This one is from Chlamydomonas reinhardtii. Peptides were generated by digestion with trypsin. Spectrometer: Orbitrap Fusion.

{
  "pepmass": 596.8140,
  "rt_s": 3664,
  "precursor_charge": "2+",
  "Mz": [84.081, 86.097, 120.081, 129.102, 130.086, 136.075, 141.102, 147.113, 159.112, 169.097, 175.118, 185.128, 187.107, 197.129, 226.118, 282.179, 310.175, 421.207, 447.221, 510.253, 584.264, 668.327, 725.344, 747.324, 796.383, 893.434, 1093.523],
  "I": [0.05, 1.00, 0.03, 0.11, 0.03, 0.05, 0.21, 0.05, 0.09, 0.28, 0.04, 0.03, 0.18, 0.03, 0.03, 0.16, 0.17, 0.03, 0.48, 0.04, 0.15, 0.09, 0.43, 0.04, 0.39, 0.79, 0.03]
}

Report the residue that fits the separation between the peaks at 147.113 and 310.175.
Gap of 163.062 observed, consistent with residue mass 163.063 for tyrosine (Y).

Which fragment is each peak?
84.08 is immonium K-17, 86.10 is immonium L/I, 129.10 is y1-18, 130.09 is y1-17, 136.08 is immonium Y, 147.11 is y1, 159.11 is a2, 169.10 is b2-18, 187.11 is b2, 226.12 is PAG internal, 282.18 is b3-18, 310.18 is y2, 421.21 is y3-18, 447.22 is y9(2+), 510.25 is y4, 668.33 is y6, 725.34 is y7, 796.38 is y8, 893.43 is y9

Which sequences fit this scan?
VSLPAGASAEYK
Conf.: 99%

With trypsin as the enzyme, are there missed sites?
Count: 0.

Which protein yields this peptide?
CBM20 domain-containing protein (CHLRE_06g269650v5, A8HW77), residues 76 to 87; number of other genes with the same peptide: 1.

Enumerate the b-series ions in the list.
b2.